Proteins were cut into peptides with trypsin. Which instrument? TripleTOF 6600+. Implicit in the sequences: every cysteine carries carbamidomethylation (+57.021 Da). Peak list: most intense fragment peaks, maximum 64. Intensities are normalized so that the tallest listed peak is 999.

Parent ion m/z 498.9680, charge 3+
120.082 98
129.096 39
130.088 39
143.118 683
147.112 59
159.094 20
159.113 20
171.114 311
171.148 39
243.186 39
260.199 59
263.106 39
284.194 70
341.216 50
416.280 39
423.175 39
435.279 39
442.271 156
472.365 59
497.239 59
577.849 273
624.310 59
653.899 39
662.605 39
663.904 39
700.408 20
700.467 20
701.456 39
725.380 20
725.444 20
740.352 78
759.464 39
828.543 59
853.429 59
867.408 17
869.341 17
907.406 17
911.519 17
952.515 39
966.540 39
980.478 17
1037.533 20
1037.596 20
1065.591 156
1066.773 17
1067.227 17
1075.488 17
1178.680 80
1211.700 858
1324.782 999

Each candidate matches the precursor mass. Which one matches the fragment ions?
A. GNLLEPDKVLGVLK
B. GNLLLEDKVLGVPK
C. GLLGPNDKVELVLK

GLLGPNDKVELVLK (C).

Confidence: 99%
Fragment ions: y1-NH3 at 130.088 | a2 at 143.118 | y1 at 147.112 | b2 at 171.114 | y2 at 260.199 | b3 at 284.194 | b4 at 341.216 | y10^2 at 577.849 | y12-H2O^2 at 653.899 | y6 at 700.467 | y7 at 828.543 | y11 at 1211.700 | y12 at 1324.782